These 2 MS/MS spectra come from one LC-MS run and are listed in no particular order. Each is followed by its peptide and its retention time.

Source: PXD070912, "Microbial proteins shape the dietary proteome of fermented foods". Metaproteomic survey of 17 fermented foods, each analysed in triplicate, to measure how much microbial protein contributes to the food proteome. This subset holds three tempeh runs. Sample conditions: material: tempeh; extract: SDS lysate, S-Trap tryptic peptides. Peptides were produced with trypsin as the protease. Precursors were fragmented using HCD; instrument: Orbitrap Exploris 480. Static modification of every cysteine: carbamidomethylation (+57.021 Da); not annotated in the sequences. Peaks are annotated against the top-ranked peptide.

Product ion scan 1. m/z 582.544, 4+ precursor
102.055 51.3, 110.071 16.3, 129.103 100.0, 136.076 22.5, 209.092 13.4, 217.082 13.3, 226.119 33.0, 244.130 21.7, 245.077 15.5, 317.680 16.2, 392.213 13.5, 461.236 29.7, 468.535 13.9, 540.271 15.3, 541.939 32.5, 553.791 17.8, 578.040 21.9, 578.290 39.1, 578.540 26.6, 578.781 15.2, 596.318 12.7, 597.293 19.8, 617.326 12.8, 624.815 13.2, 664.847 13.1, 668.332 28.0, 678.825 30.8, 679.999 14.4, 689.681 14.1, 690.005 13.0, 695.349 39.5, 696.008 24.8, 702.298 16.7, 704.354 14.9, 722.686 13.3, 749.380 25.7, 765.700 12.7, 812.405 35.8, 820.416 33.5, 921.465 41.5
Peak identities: 392.21 -> y4, 317.68 -> y6++, 749.38 -> y7, 820.42 -> y8, 921.47 -> y9, 461.24 -> y9++, 540.27 -> y11++, 597.29 -> y12++, 678.83 -> y13++, 812.41 -> y16++, 541.94 -> y16+++, 695.35 -> y21+++, 244.13 -> b2, 617.33 -> b6, 704.35 -> b7, 624.82 -> b12++, 668.33 -> b13++, 129.10 -> y1-H2O, 226.12 -> b2-H2O, 578.04 -> precursor-H2O++++, 578.29 -> precursor-NH3++++, 136.08 -> imm. Y, 578.54 -> precursor-NH3++++ M+1
Hits: {"DKSASKSPGIYNSATADNKTGSK": "99%"}
Retention time: 33.3 min

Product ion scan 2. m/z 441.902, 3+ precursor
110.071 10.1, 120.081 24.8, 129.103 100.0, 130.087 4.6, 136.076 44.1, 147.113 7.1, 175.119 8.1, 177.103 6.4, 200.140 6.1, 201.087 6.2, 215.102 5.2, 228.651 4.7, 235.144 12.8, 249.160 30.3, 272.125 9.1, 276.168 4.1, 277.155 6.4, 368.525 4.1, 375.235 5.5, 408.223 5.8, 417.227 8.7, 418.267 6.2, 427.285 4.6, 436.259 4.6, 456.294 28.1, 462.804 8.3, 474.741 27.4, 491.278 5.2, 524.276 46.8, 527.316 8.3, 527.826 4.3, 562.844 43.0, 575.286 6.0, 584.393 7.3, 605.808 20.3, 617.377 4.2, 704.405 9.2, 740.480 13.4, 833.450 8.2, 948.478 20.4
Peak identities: 175.12 -> y1, 276.17 -> y2, 375.24 -> y3, 617.38 -> y5, 704.41 -> y6, 833.45 -> y7, 417.23 -> y7++, 948.48 -> y8, 474.74 -> y8++, 524.28 -> y9++, 605.81 -> y10++, 277.16 -> b2, 408.22 -> y7-H2O++, 249.16 -> a2, 215.10 -> internal VD, 136.08 -> imm. Y
Hits: {"LYVDESNKVTR": "99%"}
Retention time: 40.4 min